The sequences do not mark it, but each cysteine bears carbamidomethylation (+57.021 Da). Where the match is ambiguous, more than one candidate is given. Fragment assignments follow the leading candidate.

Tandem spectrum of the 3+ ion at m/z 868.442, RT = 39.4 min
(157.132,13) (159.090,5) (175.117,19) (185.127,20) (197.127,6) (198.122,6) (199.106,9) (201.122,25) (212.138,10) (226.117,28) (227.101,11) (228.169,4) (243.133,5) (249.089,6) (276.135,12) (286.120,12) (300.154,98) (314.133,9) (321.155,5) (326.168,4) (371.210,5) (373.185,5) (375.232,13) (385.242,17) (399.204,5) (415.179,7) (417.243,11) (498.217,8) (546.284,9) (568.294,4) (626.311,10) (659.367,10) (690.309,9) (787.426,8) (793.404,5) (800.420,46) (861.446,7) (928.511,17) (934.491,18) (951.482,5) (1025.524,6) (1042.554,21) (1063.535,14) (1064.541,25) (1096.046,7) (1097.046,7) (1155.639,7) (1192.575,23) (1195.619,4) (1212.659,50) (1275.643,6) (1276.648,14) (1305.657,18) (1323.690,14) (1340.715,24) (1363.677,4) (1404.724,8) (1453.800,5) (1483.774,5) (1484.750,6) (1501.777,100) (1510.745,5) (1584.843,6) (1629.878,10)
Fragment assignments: y(1) (175.117), y(3) (417.243), y(4) (546.284), y(5) (659.367), y(6) (787.426), y(7) (934.491), y(8) (1063.535), y(9) (1192.575), y(10) (1305.657), y(11) (1404.724), y(12) (1501.777), y(13) (1629.878), y(18)^2+ (1096.046), b(2) (185.127), b(3) (300.154), y(12)-18 (1483.774), y(12)-17 (1484.750), a(2) (157.132), int. PV (197.127), int. PE-28 (199.106), int. PE (227.101), int. IE (243.133), int. TM[Oxidation] (249.089), int. M[Oxidation]K (276.135), int. PES (314.133), int. DIP (326.168), int. M[Oxidation]KP (373.185), int. PEST (415.179), int. PVIEE (568.294), int. PESTM[Oxidation]K (690.309)
Ranked matches:
- IADIPESTM[Oxidation]KPVIEEFQIELER [very high]
Formula: C115H187N27O39S
Intensity explained: 53%
Bond coverage: 15 of 21
Organism: Flavobacterium johnsoniae
Order not fixed by the main ion series: I1-A2, P5-M9, L20-E21

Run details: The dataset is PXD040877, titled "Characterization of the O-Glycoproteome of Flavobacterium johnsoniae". Sample organism: Flavobacterium johnsoniae UW101. Cells fractionated into membrane, soluble and culture fluid; SDS-PAGE, 12 gel bands excised, in-gel trypsin digestion; label-free LC-MS/MS on Orbitrap Fusion Lumos. Recorded for this sample: strain: UW101; material: soluble fraction; extract: SDS-PAGE gel bands, trypsin digest. The peptides come from proteins digested with trypsin. Instrument: Orbitrap Fusion Lumos.